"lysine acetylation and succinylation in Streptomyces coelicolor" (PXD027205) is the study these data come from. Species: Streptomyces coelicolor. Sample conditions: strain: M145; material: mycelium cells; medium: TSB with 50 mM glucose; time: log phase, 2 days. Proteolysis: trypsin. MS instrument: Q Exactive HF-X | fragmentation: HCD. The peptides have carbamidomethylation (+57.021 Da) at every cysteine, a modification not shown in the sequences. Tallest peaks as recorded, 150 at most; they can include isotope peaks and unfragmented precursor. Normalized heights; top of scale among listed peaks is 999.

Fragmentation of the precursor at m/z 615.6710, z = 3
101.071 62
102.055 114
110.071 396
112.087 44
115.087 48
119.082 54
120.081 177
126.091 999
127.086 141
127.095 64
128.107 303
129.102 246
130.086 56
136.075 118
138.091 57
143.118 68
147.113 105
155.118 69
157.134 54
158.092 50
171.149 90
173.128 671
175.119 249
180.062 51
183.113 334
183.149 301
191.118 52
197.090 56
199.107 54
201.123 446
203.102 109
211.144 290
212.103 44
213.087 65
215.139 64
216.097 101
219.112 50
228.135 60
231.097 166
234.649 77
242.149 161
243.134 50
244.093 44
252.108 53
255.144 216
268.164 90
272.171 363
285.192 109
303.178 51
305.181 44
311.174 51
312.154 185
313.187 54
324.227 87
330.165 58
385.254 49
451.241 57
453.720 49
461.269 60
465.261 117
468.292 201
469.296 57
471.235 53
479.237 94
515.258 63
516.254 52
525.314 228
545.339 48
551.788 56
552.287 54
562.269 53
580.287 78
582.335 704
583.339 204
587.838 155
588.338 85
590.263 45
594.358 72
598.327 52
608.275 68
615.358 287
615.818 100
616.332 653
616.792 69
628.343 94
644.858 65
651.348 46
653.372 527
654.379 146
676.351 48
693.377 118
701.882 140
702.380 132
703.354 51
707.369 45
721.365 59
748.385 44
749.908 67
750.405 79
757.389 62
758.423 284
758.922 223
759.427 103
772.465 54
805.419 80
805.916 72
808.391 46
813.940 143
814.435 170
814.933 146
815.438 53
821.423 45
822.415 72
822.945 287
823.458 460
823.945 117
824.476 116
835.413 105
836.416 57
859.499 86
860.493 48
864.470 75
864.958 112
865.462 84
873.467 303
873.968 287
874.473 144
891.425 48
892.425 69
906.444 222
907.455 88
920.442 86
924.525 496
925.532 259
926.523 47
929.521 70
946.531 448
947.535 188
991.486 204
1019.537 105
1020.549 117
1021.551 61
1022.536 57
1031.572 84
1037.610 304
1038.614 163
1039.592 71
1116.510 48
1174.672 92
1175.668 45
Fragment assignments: y1 +R at 175.119, y2 +P at 272.171, y4 +PV at 468.292, y4 2+ at 234.649, y5 +G at 525.314, y6 +G at 582.335, y7 +A at 653.372, y9 +TK[+42.0106] at 924.525, y10 +L at 1037.610, y11 +H at 1174.672, y11 2+ at 587.838, y12 2+ +N at 644.858, y13 2+ +N at 701.882, y14 2+ +L at 758.423, y15 2+ +E at 822.945, y16 2+ +T at 873.467, b2 +VT at 201.123, b3 +E at 330.165, b7 at 808.391, y1-NH3 at 158.092, y2-NH3 at 255.144, y14-NH3 2+ at 749.908, y15-H2O 2+ at 813.940, y15-NH3 2+ at 814.435, y16-H2O 2+ at 864.470, y16-NH3 2+ at 864.958, b2-H2O at 183.113, b3-H2O at 312.154, a2 at 173.128, internal TE-CO at 203.102, internal GGP at 212.103, internal TE-H2O at 213.087, internal LT at 215.139, internal LN at 228.135, internal TE at 231.097, internal K[+42.0106]A at 242.149, internal EL at 243.134, internal NH at 252.108, internal GGPV at 311.174, internal LNNH at 479.237, E immonium at 102.055, H immonium at 110.071, R-NH3 immonium at 112.087, K(ac)-NH3 immonium at 126.091, K(ac) immonium at 143.118, K(ac)-NH3 immonium iso1 at 127.095, y4 iso1 at 469.296, y6 iso1 at 583.339, y11 2+ iso1 at 588.338, y7 iso1 at 654.379, y13 2+ iso1 at 702.380, y14-NH3 2+ iso1 at 750.405, y14 2+ iso1 at 758.922, y14 2+ iso2 at 759.427, y15-NH3 2+ iso1 at 814.933, y15-NH3 2+ iso2 at 815.438, y16-NH3 2+ iso1 at 865.462, y16 2+ iso1 at 873.968, y16 2+ iso2 at 874.473, y9 iso1 at 925.532, y10 iso1 at 1038.614, y11 iso1 at 1175.668
What it could be: {"VTELNNHLTK[+42.0106]AGGPVPR": 0.99}
Monoisotopic mass: 1843.9904 Da
Error: +0.4 ppm
Matched intensity: 57%
Cleavages seen: 14 of 16
From protein: Leucine--tRNA ligase (leuS, Q9RDL5)
Organism: Streptomyces coelicolor
Neutral mass: 1843.991 Da
Order taken from the database: T9-K10, P14-V15